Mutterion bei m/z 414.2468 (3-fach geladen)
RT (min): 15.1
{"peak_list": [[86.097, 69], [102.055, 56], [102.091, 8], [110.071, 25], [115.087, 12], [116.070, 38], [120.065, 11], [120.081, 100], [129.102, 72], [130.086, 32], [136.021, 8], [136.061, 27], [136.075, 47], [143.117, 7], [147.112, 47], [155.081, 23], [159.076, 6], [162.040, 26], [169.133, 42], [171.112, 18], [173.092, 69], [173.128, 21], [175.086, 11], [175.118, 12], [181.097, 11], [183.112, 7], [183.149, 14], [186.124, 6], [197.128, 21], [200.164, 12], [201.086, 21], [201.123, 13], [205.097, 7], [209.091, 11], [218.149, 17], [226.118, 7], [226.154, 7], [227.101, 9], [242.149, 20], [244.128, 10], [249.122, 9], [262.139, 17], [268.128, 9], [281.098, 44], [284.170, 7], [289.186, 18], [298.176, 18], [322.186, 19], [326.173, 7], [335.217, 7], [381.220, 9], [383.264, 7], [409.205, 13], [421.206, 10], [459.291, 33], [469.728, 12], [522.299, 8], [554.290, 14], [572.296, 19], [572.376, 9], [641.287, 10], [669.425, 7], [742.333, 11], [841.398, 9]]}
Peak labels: {"y1 +K": 147.11, "y2 +A": 218.15, "y3 +A": 289.19, "y5 +GL": 459.29, "y6 +L": 572.38, "y7 +P": 669.43, "y7++": 335.22, "b2 +TG": 159.08, "b6": 572.30, "y1-H2O": 129.10, "y1-NH3": 130.09, "y2-NH3": 201.12, "b6-H2O": 554.29, "b7-H2O++": 326.17, "int GLA": 242.15, "int SPL": 298.18, "L/I immonium": 86.10}
Assignment: TGKPTSPLGLAAK (0.99)
Calculated monoisotopic mass: 1239.7187 Da
Error: -0.1 ppm
Share of listed intensity explained: 31%
Bonds covered: 7 of 12
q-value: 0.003
Specificity: one end was not made by the enzyme
Order not fixed by the main ion series: T1-G2, K3-S6, G9-L10

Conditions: The protease used was trypsin. Fragmentation was carried out by HCD.